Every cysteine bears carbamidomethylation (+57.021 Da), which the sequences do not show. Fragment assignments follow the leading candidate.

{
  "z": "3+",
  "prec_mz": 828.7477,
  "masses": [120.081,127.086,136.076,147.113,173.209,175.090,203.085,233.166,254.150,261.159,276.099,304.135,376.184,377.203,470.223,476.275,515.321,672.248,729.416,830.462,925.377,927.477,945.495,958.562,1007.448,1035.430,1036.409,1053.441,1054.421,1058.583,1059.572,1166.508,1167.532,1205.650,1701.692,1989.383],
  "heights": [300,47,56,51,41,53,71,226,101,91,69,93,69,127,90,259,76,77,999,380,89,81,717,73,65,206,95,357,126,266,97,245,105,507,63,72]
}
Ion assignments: 147.113 is y1, 377.203 is y3, 476.275 is y4, 729.416 is y7, 830.462 is y8, 945.495 is y9, 1058.583 is y10, 1205.650 is y11, 203.085 is b2, 304.135 is b3, 925.377 is b8, 1053.441 is b9, 1166.508 is b10, 927.477 is y9-H2O, 1035.430 is b9-H2O, 1036.409 is b9-NH3, 175.090 is a2, 233.166 is internal-IF-CO, 254.150 is internal-PGV, 261.159 is internal-IF, 120.081 is imm(F), 136.076 is imm(Y)
Best candidate: AMTYQNDTQIIFLDTPGVVTEK 99%
Formula: C110H174N26O37S
Theoretical neutral mass: 2483.2254 Da
Error: -1.7 ppm
Share of listed intensity explained: 83%
Bonds covered: 13 of 21
Protein: GTPase Era, mitochondrial (LOC113502407, A0A7E5WHX6)
Neutral mass: 2483.221 Da
Residues the ladder does not order: A1-M2, Y4-T8, P16-V18, T20-E21

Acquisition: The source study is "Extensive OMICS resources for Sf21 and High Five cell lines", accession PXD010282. Species listed for the study: Spodoptera frugiperda and Trichoplusia ni. Experimental condition: strain: High Five; material: cells; extract: tryptic peptides, high pH reversed-phase prefractionated; method: MaxQuant Andromeda peak list, HCD FTMS. The protease used was trypsin. Fragments with a clear isotope pattern were recalculated as singly charged ions.